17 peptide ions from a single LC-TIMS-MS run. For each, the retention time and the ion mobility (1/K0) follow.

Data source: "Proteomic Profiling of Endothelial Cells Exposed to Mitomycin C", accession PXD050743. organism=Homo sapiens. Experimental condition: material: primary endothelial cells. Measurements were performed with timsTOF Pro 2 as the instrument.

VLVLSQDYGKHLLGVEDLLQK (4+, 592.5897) RT 53.0 min; 1/K0 = 0.831
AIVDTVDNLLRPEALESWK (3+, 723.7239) RT 58.5 min; 1/K0 = 0.954
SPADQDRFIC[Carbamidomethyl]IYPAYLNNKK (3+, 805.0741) RT 37.9 min; 1/K0 = 1.031
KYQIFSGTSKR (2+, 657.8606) RT 11.1 min; 1/K0 = 0.950
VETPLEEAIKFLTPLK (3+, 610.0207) RT 62.8 min; 1/K0 = 0.894
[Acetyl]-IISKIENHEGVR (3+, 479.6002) RT 31.8 min; 1/K0 = 0.764
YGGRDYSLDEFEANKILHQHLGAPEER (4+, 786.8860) RT 37.2 min; 1/K0 = 0.951
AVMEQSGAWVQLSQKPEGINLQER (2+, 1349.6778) RT 41.4 min; 1/K0 = 1.392
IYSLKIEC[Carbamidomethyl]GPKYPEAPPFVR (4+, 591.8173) RT 40.8 min; 1/K0 = 0.904
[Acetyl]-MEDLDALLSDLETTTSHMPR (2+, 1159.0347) RT 64.2 min; 1/K0 = 1.296
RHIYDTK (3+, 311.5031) RT 6.0 min; 1/K0 = 0.659
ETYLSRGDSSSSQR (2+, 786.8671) RT 8.1 min; 1/K0 = 1.042
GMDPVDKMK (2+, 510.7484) RT 12.3 min; 1/K0 = 0.830
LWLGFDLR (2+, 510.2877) RT 55.1 min; 1/K0 = 0.841
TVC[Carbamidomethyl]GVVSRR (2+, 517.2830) RT 8.0 min; 1/K0 = 0.871
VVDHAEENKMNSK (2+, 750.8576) RT 5.9 min; 1/K0 = 0.975
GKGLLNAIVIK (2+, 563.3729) RT 35.4 min; 1/K0 = 0.890